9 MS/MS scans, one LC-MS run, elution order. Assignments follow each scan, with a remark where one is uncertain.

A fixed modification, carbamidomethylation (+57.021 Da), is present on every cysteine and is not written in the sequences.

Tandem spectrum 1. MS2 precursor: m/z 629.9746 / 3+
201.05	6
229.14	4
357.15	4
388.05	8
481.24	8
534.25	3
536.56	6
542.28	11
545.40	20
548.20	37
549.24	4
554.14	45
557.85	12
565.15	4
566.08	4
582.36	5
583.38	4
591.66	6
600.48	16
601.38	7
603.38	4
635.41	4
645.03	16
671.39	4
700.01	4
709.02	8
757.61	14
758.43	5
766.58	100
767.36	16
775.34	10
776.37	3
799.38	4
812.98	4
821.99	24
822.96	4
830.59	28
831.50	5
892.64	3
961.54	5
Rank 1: DLQN[+0.9840]QAQKPTQTSDQGK (prob. 75%) / DLQNQ[+0.9840]AQKPTQTSDQGK (prob. 20%)
The fragments leave the site open.
Species: Mesomycoplasma hyopneumoniae
Measured neutral mass: 1886.902 Da
Identified fragments for the leading candidate: b(2) 229.14, b(3) 357.15, y(9)^2 481.24, y(5) 534.25, y(10)^2 545.40, y(15)-18^3 548.20, y(15)^3 554.14, b(5)-18 582.36, b(5) or y(11)-18^2 600.48, y(6) 635.41, y(12)^2 645.03, b(6) 671.39, y(13)^2 709.02, y(14)-18^2 757.61, y(14)^2 766.58, b(7) 799.38, y(15)^2 830.59, y(9) 961.54

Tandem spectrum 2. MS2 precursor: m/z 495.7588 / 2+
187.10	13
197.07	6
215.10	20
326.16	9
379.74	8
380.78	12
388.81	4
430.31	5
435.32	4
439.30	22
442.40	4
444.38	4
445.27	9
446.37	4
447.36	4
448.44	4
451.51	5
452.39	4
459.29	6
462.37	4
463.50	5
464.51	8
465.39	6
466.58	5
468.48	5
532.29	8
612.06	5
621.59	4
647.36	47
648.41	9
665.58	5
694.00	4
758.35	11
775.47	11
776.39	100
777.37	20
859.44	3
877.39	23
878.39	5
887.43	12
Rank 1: ITEN[+0.9840]SAQVK (prob. 99%)
Calculated monoisotopic mass: 989.5029 Da
Mass error: +0.1 ppm
Explained intensity: 72%
Bond coverage: 5 of 8
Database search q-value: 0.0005
Species: Mesomycoplasma hyopneumoniae
Measured neutral mass: 989.503 Da
Order not shown by the fragments: A6-K9
Identified fragments: a(2) 187.10, b(2)-18 197.07, b(2) 215.10, b(3)-18 326.16, y(7)^2 388.81, y(8)^2 439.30, y(4) 445.27, y(4) M+1 446.37, b(4) 459.29, y(5) 532.29, y(6) 647.36, y(6) M+1 648.41, y(7)-18 758.35, y(7) 776.39, y(7) M+1 777.37, y(8)-18 859.44, y(8) 877.39, y(8) M+1 878.39

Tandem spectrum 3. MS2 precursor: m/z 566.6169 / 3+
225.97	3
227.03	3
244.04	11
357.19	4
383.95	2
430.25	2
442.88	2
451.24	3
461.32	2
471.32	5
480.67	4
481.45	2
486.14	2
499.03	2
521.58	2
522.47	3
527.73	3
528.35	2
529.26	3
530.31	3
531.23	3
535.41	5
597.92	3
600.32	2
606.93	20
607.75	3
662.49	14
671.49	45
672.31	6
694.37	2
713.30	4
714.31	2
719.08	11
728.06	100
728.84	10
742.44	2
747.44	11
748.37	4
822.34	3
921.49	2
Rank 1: DQLESALIDHN[+0.9840]GEKK (prob. 95%)
Calculated monoisotopic mass: 1696.8268 Da
Mass error: +1.2 ppm
Explained intensity: 72%
Bond coverage: 7 of 14
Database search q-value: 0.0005
Species: Mesomycoplasma hyopneumoniae
Measured neutral mass: 1696.829 Da
Order not shown by the fragments: D1-Q2, S5-A6, I8-D9, H10-N11, G12-K15
Identified fragments: b(2)-18 225.97, b(2)-17 227.03, b(2) 244.04, y(4) 461.32, y(8)^2 471.32, b(4) 486.14, y(9)^2 527.73, y(11)^2 606.93, y(12)-18^2 662.49, y(12)^2 671.49, y(6) 713.30, y(6) M+1 714.31, y(13)-18^2 719.08, y(13)^2 728.06

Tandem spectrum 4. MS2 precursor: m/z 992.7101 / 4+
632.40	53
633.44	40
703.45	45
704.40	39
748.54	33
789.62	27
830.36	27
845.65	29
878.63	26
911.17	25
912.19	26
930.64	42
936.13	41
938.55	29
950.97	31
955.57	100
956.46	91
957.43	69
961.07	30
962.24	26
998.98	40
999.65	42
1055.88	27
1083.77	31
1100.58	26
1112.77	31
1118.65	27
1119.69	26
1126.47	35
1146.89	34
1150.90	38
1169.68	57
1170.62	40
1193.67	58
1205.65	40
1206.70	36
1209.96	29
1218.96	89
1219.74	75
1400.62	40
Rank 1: GQSQSQQTQPVSTSSPQTSQN[+0.9840]SVSNSTSSTNLALENEK (prob. 30%) / GQSQSQQTQPVSTSSPQTSQNSVSN[+0.9840]STSSTNLALENEK (prob. 25%) / GQSQSQQTQPVSTSSPQTSQ[+0.9840]NSVSNSTSSTNLALENEK (prob. 10%)
The fragments leave the site open.
Measured neutral mass: 3966.811 Da
Identified fragments for the leading candidate: y(5) 632.40, y(6) 703.45, y(8) 930.64, y(20)^2 1055.88, y(10)-18 1100.58, y(10) 1118.65, b(11) 1169.68, y(11) 1205.65, y(11) M+1 1206.70, y(23)^2 1218.96, y(27)^2 1400.62

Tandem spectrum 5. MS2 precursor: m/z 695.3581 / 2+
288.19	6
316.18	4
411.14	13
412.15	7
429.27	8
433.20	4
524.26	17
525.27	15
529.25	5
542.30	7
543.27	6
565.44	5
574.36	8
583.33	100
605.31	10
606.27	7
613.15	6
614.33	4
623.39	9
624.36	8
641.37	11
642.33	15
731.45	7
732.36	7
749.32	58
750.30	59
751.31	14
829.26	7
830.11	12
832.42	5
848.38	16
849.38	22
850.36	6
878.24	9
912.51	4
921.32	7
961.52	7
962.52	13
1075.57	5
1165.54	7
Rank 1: EWILVGSGN[+0.9840]NATK (prob. 80%) / EWILVGSGNN[+0.9840]ATK (prob. 15%)
The fragments leave the site open.
Species: Mesomycoplasma hyopneumoniae
Measured neutral mass: 1388.702 Da
Identified fragments for the leading candidate: a(2) 288.19, b(2) 316.18, b(3)-18 411.14, b(3) 429.27, y(4) 433.20, b(4)-18 524.26, b(4) 542.30, y(6) 605.31, b(5)-18 623.39, b(5) 641.37, y(8)-18 731.45, y(8) 749.32, y(9) 848.38, y(10) 961.52

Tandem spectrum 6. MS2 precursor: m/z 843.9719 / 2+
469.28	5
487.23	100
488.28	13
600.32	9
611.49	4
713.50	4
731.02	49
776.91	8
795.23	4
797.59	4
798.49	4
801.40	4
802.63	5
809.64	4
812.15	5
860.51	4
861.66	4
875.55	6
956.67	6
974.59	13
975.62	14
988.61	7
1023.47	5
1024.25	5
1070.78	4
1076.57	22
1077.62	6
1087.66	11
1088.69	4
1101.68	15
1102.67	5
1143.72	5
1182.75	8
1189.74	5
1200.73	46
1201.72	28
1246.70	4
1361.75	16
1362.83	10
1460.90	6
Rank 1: ILVN[+0.9840]GITDFLIPENK (prob. 99%)
Calculated monoisotopic mass: 1685.9240 Da
Mass error: +3.1 ppm
Explained intensity: 81%
Bond coverage: 10 of 14
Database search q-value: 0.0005
Species: Mesomycoplasma hyopneumoniae
Measured neutral mass: 1685.929 Da
Order not shown by the fragments: P12-K15
Identified fragments: y(4)-18 469.28, y(4) 487.23, y(4) M+1 488.28, y(5) 600.32, b(6) 611.49, y(6) 713.50, y(13)^2 731.02, b(8)-18 809.64, y(7) 860.51, b(9)-18 956.67, b(9) 974.59, y(8) 975.62, y(9) 1076.57, y(9) M+1 1077.62, b(10) 1087.66, b(10) M+1 1088.69, b(11)-18 1182.75, y(10) 1189.74, b(11) 1200.73, b(11) M+1 1201.72, y(11) 1246.70, y(12) 1361.75, y(12) M+1 1362.83, y(13) 1460.90

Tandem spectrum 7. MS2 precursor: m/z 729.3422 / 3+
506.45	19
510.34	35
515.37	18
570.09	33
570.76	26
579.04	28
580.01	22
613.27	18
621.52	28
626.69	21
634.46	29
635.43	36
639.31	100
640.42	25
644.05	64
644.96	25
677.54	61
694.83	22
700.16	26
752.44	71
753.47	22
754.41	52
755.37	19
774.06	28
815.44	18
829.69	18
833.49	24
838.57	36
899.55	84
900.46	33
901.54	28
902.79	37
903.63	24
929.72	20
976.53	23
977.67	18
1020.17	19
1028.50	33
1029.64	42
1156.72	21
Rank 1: SRFFTDFQQEFIEEFSK with an M+1 precursor (prob. 75%) / SRFFTDFQQ[+0.9840]EFIEEFSK (prob. 10%)
The 1 Da shift has two readings: isotope or deamidation.
Species: Mesomycoplasma hyopneumoniae
Measured neutral mass: 2185.005 Da (M+1 peak)
Identified fragments for the leading candidate: b(8)-18^2 or y(8)-17^2 506.45, y(4) 510.34, y(9)^2 579.04, y(5) 639.31, y(5) M+1 640.42, b(10)^2 644.05, y(16)^3 700.16, y(6) 752.44, y(6) M+1 753.47, b(6) 754.41, b(6) M+1 755.37, y(12)^2 or b(12)^2 774.06, y(13)-18^2 815.44, b(13)-18^2 829.69, b(13)^2 838.57, y(7) 899.55, y(7) M+1 900.46, b(14)^2 902.79, b(15)^2 976.53, b(16)^2 1020.17, y(8) 1028.50, b(8) 1029.64, y(9) 1156.72

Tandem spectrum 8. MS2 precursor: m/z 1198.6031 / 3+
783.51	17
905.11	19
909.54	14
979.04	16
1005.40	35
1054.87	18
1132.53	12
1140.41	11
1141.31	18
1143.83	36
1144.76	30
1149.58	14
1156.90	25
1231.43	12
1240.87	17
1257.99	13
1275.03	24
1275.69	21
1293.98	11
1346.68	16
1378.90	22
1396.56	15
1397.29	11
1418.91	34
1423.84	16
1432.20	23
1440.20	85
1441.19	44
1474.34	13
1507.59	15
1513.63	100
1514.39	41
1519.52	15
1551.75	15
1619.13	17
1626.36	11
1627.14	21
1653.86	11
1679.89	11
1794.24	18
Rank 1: IGGINLFSNQAQAGNVSLEN[+0.9840]FGSMPHFLIQNFK (prob. 40%) / IGGINLFSNQAQAGN[+0.9840]VSLENFGSMPHFLIQNFK (prob. 35%) / IGGINLFSNQAQ[+0.9840]AGNVSLENFGSMPHFLIQNFK (prob. 5%)
The fragments leave the site open.
Measured neutral mass: 3592.787 Da
Identified fragments for the leading candidate: y(13)^2 783.51, y(7) 909.54, y(17)^2 1005.40, y(9) 1143.83, y(9) M+1 1144.76, y(22)-18^2 1231.43, b(25)^2 or y(10) 1275.03, y(23)^2 1275.69, y(12) 1418.91, y(26)^2 1440.20, y(27)^2 1513.63

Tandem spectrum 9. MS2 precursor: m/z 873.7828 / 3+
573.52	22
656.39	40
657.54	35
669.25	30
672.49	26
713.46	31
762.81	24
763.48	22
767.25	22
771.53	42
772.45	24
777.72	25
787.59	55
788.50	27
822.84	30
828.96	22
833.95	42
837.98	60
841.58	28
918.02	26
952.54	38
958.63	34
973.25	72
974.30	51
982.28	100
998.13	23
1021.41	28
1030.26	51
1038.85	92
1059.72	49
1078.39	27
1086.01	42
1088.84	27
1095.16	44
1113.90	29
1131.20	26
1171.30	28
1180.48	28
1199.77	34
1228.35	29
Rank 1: DSLNLIGDFLETNTNLAN[+0.9840]QNAVLK with an M+1 precursor (prob. 35%) / DSLNLIGDFLETNTN[+0.9840]LAN[+0.9840]QNAVLK (prob. 25%) / DSLNLIGDFLETN[+0.9840]TNLAN[+0.9840]QNAVLK (prob. 10%)
Measured neutral mass: 2618.327 Da (M+1 peak)
Identified fragments for the leading candidate: b(6) 656.39, y(6) 672.49, b(7) 713.46, y(7) 787.59, y(7) M+1 788.50, y(15)^2 822.84, y(8)-17 841.58, y(18)^2 982.28, y(19)^2 1038.85, b(10) 1088.84, y(20)^2 or b(20)^2 1095.16, b(22)-18^2 1171.30, b(22)^2 1180.48

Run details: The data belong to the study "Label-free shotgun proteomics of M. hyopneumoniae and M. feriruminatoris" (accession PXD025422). Species in the dataset: Mesomycoplasma hyopneumoniae 232 and Mycoplasma feriruminatoris. Washed cell pellets lysed in urea or SDS (FASP) buffer, reduced, alkylated, digested with Lys-C then trypsin, C18 desalted; nanoLC C18 120 min gradient on LTQ-Orbitrap Velos Pro, positive DDA top-20 CID. Experimental condition: strain: 232; material: cells; medium: Hayflick medium without glucose with 0.5% sodium pyruvate; time: 48 h growth. The digest was prepared with trypsin. Fragmentation was carried out by CID, with LTQ Orbitrap Velos as the instrument. Low-resolution MS/MS; allow 0.5 m/z on fragment masses.